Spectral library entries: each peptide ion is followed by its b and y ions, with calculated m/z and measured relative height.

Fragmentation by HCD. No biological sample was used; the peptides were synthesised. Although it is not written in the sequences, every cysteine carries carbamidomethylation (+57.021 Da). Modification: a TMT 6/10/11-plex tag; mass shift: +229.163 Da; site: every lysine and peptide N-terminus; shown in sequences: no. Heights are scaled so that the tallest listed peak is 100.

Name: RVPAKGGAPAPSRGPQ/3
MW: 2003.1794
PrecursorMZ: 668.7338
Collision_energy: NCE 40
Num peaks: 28
147.076 25 y1
193.639 4 b1++
244.129 94 y2
301.151 37 y3
321.172 5 y6++
386.271 100 b1
405.217 5 y8++
457.252 9 y4
485.340 18 b2
505.847 20 b5++
534.358 14 b6++
544.284 7 y5
562.869 42 b7++
598.387 57 b8++
641.337 47 y6
646.914 25 b9++
653.430 10 b4
676.386 11 y12++
682.432 68 b10++
711.904 9 y13++
712.374 15 y7
760.431 76 y14++
774.475 22 b12++
809.426 77 y8
809.965 33 y15++
937.485 11 y10
994.506 28 y11
1519.854 4 y14

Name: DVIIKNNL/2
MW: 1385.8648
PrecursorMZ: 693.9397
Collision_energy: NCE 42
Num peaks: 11
132.102 4 y1
345.197 100 b1
444.266 83 b2
514.349 10 b5++
557.350 84 b3
571.371 8 b6++
670.434 28 b4
717.446 25 y4
830.530 16 y5
943.614 7 y6
1042.682 8 y7

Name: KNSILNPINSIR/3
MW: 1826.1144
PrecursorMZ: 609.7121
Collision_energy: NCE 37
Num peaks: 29
175.119 30 y1
288.203 4 y2
294.218 4 b1++
350.211 8 y6++
351.239 10 b2++
375.235 4 y3
394.755 53 b3++
407.233 1 y7++
451.297 52 b4++
489.278 11 y4
507.839 43 b5++
564.861 100 b6++
587.428 2 b1
602.362 6 y5
613.387 8 b7++
669.929 9 b8++
699.415 47 y6
726.951 11 b9++
770.467 8 b10++
788.503 4 b3
813.458 32 y7
827.009 7 b11++
901.587 7 b4
926.542 32 y8
1014.671 4 b5
1039.626 7 y9
1126.658 4 y10
1128.714 10 b6
1240.701 7 y11

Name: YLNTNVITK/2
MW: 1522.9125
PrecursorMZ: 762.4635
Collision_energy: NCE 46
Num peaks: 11
376.276 29 y1
393.234 100 b1
477.323 32 y2
506.318 35 b2
590.407 13 y3
620.361 34 b3
689.476 3 y4
721.408 14 b4
803.519 2 y5
835.451 25 b5
934.520 4 b6

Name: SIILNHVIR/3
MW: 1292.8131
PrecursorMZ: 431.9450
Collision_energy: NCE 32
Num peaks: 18
175.119 31 y1
262.669 42 y4++
288.203 37 y2
317.202 19 b1
319.690 9 y5++
376.232 4 y6++
387.271 59 y3
430.286 100 b2
432.774 5 y7++
454.282 10 b6++
503.816 3 b7++
524.330 40 y4
543.370 98 b3
638.373 48 y5
656.454 40 b4
751.457 20 y6
770.497 38 b5
864.541 2 y7

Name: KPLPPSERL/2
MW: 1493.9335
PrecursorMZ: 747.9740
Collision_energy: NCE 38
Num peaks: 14
288.203 24 y2
417.246 4 y3
447.812 5 b4++
539.855 4 b6++
587.428 100 b1
601.330 6 y5
604.376 9 b7++
682.427 12 b8++
684.481 7 b2
698.383 33 y6
797.565 34 b3
811.467 3 y7
908.520 79 y8
1207.745 9 b7

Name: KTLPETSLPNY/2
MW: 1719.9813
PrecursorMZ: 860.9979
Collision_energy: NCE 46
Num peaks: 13
182.081 10 y1
296.124 23 y2
393.177 16 y3
514.331 63 b5++
564.855 15 b6++
587.428 100 b1
608.371 4 b7++
688.476 68 b2
801.560 46 b3
898.613 2 b4
1027.655 18 b5
1128.703 5 b6
1215.735 2 b7

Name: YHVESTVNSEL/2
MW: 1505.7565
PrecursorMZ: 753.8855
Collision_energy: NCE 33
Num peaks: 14
132.102 19 y1
261.145 19 y2
393.234 24 b1
423.221 62 b5++
473.745 73 b6++
523.279 35 b7++
530.292 70 b2
580.301 95 b8++
623.817 59 b9++
629.361 54 b3
758.403 100 b4
845.435 30 b5
946.483 65 b6
1045.552 57 b7

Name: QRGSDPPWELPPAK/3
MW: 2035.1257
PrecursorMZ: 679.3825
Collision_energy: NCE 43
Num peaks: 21
257.669 3 b2++
272.686 21 y3++
286.179 2 b3++
321.213 12 y4++
329.695 3 b4++
358.229 6 b1
376.276 35 y1
387.209 100 b5++
435.735 18 b6++
447.313 23 y2
484.262 11 b7++
514.330 3 b2
544.366 57 y3
571.351 1 b3
577.301 3 b8++
641.418 44 y4
641.823 3 b9++
658.383 3 b4
754.502 2 y5
773.410 56 b5
870.463 1 b6

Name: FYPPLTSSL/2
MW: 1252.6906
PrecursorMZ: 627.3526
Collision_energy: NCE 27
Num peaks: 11
132.102 9 y1
219.134 58 y2
306.166 18 y3
377.239 8 b1
407.214 13 y4
540.302 62 b2
637.355 12 b3
714.403 10 y7
847.492 100 b5
948.539 48 b6
1035.571 16 b7